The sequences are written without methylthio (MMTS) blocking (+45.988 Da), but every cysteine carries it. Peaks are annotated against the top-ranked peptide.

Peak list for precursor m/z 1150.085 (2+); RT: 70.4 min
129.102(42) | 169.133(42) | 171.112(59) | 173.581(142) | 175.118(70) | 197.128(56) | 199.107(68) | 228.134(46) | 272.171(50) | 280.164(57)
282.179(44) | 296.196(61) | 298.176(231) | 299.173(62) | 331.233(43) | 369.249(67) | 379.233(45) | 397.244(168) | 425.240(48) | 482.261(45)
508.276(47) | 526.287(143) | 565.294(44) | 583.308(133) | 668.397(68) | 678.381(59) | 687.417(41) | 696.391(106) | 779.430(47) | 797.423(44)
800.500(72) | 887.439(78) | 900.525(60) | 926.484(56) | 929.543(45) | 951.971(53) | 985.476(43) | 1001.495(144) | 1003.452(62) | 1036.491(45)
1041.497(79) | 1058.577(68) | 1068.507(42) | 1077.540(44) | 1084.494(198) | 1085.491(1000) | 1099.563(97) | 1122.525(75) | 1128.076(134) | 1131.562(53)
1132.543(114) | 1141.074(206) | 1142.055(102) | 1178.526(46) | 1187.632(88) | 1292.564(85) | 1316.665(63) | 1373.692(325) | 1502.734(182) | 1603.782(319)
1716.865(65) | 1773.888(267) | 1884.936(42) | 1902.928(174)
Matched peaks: 129.10 y1-H2O+, 169.13 internal PV-CO, 171.11 a2+, 197.13 internal PV, 199.11 b2+, 280.16 b3-H2O+, 296.20 internal PVV, 298.18 b3+, 331.23 y3+, 369.25 a4+, 379.23 b4-H2O+, 397.24 b4+, 425.24 internal PVVE, 482.26 internal PVVEG, 508.28 b5-H2O+, 526.29 b5+, 565.29 b6-H2O+, 583.31 b6+, 668.40 a7+, 678.38 b7-H2O+, 687.42 y6+, 696.39 b7+, 779.43 b8-H2O+, 800.50 y7+, 887.44 y16++, 926.48 b9+, 929.54 y8+, 951.97 y17++, 1001.50 y18++, 1058.58 y9+, 1099.56 y20++, 1141.07 precursor-H2O++, 1187.63 y10+, 1316.67 y11+, 1373.69 y12+, 1502.73 y13+, 1603.78 y14+, 1716.87 y15+, 1773.89 y16+, 1884.94 y17-H2O+, 1902.93 y17+
Proposed peptides:
- TPVVEGLTEGEEEELRAELAK, very strong
Backbone bonds with an ion: 16 of 20 | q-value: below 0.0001 | From protein: Tumor protein D54 (Tpd52l2, Q9CYZ2) | Species: Mus musculus | Order taken from the database: R16-E18, L19-K21

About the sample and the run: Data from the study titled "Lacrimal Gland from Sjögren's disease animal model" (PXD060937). The analysed material came from Mus musculus. enzyme=trypsin. Instrument used: Orbitrap Fusion ETD. Fragmentation used: HCD.